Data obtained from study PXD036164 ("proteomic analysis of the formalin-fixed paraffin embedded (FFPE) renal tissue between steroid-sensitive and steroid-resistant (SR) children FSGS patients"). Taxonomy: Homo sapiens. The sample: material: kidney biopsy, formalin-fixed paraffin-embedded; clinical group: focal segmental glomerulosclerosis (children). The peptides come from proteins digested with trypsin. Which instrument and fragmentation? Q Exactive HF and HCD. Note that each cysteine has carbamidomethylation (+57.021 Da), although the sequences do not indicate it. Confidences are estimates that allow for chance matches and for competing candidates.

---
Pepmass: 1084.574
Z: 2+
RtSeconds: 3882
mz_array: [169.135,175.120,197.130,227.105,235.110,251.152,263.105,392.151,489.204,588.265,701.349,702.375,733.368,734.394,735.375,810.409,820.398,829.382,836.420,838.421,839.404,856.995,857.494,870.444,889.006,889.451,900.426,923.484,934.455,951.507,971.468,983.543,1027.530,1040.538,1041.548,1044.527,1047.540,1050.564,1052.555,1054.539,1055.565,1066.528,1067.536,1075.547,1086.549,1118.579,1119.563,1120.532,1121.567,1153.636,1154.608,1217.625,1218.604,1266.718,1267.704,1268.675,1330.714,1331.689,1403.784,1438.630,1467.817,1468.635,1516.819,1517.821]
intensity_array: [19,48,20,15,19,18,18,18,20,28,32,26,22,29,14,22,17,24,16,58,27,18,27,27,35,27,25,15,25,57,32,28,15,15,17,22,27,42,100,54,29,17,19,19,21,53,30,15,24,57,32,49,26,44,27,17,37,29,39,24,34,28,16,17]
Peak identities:
175.12 y1
733.37 y7
820.40 y8
934.46 y9
1047.54 y10
1118.58 y11
1217.63 y12
1330.71 y13
734.39 y14^2
889.01 y17^2
263.11 b2
392.15 b3
489.20 b4
588.27 b5
701.35 b6
838.42 b7
951.51 b8
1050.56 b9
870.44 y9-CH4SO
1153.64 y12-CH4SO
1403.78 y14-CH4SO
1331.69 b12-NH3
235.11 a2
1075.55 precursor-H2O^2
Top hit: DFQ(deam)PVLHLVALNSPLSGGM(ox)R
Confidence: fair
Alternative assignments: DFQ(deam)PVLHLVALNSP(ox)LSGGMR (speculative)
Positional isomers that this scan does not fully resolve.
From protein: Collagen alpha-1(XVIII) chain (COL18A1, P39060) | Organism: Homo sapiens | Measured neutral mass: 2167.133 Da